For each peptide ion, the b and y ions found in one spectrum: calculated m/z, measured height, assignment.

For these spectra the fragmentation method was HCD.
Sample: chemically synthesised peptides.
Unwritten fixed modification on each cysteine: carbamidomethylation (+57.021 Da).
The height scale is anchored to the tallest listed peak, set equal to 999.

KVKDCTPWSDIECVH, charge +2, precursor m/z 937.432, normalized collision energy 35
> 156.077 : 999 <y1>
> 1142.494 : 230 <y9>
> 255.145 : 180 <y2>
> 415.176 : 180 <y3>
> 732.371 : 150 <b6>
> 544.218 : 120 <y4>
> 609.285 : 110 <b10(2+)>
> 657.302 : 100 <y5>
> 823.851 : 100 <y13(2+)>
> 228.171 : 80 <b2>
> 859.361 : 80 <y7>
> 356.266 : 60 <b3>
> 471.293 : 50 <b4>
> 772.329 : 50 <y6>
> 1217.562 : 50 <b10>
> 631.323 : 30 <b5>
> 730.348 : 30 <b12(2+)>
> 1015.503 : 30 <b8>
> 1045.441 : 30 <y8>
> 1243.541 : 30 <y10>
> 665.827 : 20 <b11(2+)>
> 810.363 : 20 <b13(2+)>
> 873.385 : 20 <y14(2+)>
> 1102.535 : 20 <b9>
> 1403.572 : 20 <y11>
> 571.750 : 10 <y9(2+)>
> 1330.646 : 10 <b11>

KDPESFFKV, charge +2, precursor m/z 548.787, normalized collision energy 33
> 853.445 : 999 <y7>
> 244.129 : 526 <b2>
> 246.181 : 421 <y2>
> 851.393 : 368 <b7>
> 704.325 : 263 <b6>
> 427.226 : 237 <y7(2+)>
> 968.472 : 237 <y8>
> 627.350 : 210 <y5>
> 393.250 : 184 <y3>
> 756.393 : 79 <y6>
> 118.086 : 53 <y1>
> 470.225 : 53 <b4>
> 540.318 : 53 <y4>
> 557.257 : 53 <b5>
> 979.488 : 53 <b8>

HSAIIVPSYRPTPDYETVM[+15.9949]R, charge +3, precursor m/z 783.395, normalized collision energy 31
> 225.098 : 999 <b2>
> 1062.543 : 744 <y18(2+)>
> 1106.059 : 677 <y19(2+)>
> 970.483 : 644 <y16(2+)>
> 864.406 : 577 <y14(2+)>
> 409.219 : 422 <b4>
> 913.941 : 422 <y15(2+)>
> 296.135 : 366 <b3>
> 1027.025 : 311 <y17(2+)>
> 814.376 : 222 <y6>
> 522.303 : 200 <b5>
> 621.372 : 155 <b6>
> 175.119 : 122 <y1>
> 1224.557 : 100 <y10>
> 562.814 : 33 <b10(2+)>
> 767.904 : 33 <b14(2+)>
> 964.481 : 22 <b17(2+)>
> 1026.456 : 22 <y8>

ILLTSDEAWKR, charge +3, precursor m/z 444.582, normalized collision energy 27
> 553.285 : 999 <y9(2+)>
> 496.743 : 669 <y8(2+)>
> 891.432 : 360 <y7>
> 227.175 : 330 <b2>
> 446.220 : 260 <y7(2+)>
> 609.828 : 260 <y10(2+)>
> 992.480 : 210 <y8>
> 804.400 : 110 <y6>
> 560.330 : 100 <y4>
> 689.373 : 100 <y5>
> 175.119 : 70 <y1>
> 489.293 : 70 <y3>
> 303.214 : 40 <y2>
> 402.704 : 40 <y6(2+)>
> 345.190 : 30 <y5(2+)>
> 528.339 : 20 <b5>

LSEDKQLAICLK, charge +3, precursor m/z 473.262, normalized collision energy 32
> 652.848 : 999 <y11(2+)>
> 604.349 : 929 <y5>
> 420.228 : 789 <y3>
> 717.433 : 749 <y6>
> 533.312 : 579 <y4>
> 845.491 : 450 <y7>
> 701.346 : 350 <b6>
> 260.197 : 310 <y2>
> 147.113 : 270 <y1>
> 544.810 : 230 <y9(2+)>
> 201.123 : 220 <b2>
> 487.297 : 210 <y8(2+)>
> 885.468 : 140 <b8>
> 609.332 : 120 <y10(2+)>
> 1088.613 : 90 <y9>
> 973.586 : 80 <y8>
> 573.288 : 70 <b5>
> 445.193 : 60 <b4>
> 814.430 : 50 <b7>
> 267.159 : 20 <y4(2+)>
> 443.237 : 20 <b8(2+)>
> 1158.582 : 20 <b10>

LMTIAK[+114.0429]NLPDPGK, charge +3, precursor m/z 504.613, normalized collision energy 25
> 513.267 : 999 <y5>
> 301.187 : 919 <y3>
> 634.354 : 689 <y11(2+)>
> 245.132 : 280 <b2>
> 527.288 : 240 <y9(2+)>
> 699.874 : 220 <y12(2+)>
> 740.394 : 180 <y7>
> 1053.569 : 150 <y9>
> 626.351 : 130 <y6>
> 491.769 : 120 <y8(2+)>
> 583.830 : 120 <y10(2+)>
> 346.180 : 100 <b3>
> 886.482 : 100 <b7>
> 257.137 : 90 <y5(2+)>
> 606.326 : 80 <b10(2+)>
> 982.532 : 70 <y8>
> 147.113 : 50 <y1>
> 204.134 : 50 <y2>
> 416.214 : 40 <y4>
> 999.566 : 40 <b8>
> 459.264 : 30 <b4>
> 772.439 : 30 <b6>
> 443.744 : 20 <b7(2+)>
> 500.286 : 20 <b8(2+)>
> 530.301 : 20 <b5>
> 683.363 : 20 <b12(2+)>

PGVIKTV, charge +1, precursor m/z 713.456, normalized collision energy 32
> 254.150 : 999 <b3>
> 367.234 : 470 <b4>
> 347.229 : 310 <y3>
> 495.329 : 290 <b5>
> 155.081 : 210 <b2>
> 596.377 : 140 <b6>
> 460.313 : 90 <y4>
> 219.134 : 20 <y2>
> 616.403 : 20 <y6>
> 559.381 : 10 <y5>